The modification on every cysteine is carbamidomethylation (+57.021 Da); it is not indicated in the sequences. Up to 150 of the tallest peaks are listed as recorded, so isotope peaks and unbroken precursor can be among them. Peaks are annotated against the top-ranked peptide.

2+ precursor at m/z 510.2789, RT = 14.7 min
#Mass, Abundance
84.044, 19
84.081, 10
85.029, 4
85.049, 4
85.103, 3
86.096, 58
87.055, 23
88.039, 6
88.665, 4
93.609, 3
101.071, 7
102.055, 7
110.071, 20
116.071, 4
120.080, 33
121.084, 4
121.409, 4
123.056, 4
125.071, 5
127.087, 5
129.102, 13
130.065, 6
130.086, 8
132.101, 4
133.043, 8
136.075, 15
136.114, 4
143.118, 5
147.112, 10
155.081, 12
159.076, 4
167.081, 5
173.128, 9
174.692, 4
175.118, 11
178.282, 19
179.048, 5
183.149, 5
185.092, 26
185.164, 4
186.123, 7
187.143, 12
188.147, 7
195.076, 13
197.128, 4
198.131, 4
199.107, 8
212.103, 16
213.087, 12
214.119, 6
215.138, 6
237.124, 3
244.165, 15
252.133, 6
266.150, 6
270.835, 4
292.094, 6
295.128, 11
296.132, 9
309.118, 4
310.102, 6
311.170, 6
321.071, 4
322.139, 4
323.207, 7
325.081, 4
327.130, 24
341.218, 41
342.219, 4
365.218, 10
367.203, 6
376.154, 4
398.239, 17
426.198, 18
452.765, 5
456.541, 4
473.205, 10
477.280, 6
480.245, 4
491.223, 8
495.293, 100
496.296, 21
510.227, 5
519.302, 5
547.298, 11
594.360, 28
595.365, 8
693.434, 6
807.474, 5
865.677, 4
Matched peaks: 147.112 [y1], 244.165 [y2], 341.218 [y3], 398.239 [y4], 495.293 [y5], 594.360 [y6], 693.434 [y7], 807.474 [y8], 452.765 [y9 2+], 213.087 [b2], 327.130 [b3], 426.198 [b4], 129.102 [y1-H2O], 130.086 [y1-NH3], 323.207 [y3-H2O], 195.076 [b2-H2O], 309.118 [b3-H2O], 310.102 [b3-NH3], 88.039 [a1], 185.092 [a2], 252.133 [int. PGP], 311.170 [int. PNV], 84.081 [imm. K-NH3], 87.055 [imm. N], 342.219 [y3 iso1], 496.296 [y5 iso1], 595.365 [y6 iso1]
Peptide call: DPNVVPGPPK (confidence 0.99)
Theoretical neutral mass: 1018.5447 Da; Cleavages seen: 9 of 9; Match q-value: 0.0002; Protein match: Coiled-coil domain-containing protein 80 (CCDC80, Q76M96); Residues: 477-486; Protein's organism: Homo sapiens

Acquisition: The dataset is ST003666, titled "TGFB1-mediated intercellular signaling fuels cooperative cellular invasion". Material from Homo sapiens was analysed. The protease here was trypsin. Instrument: Thermo Orbitrap Fusion Lumos Tribrid (fragmentation by HCD).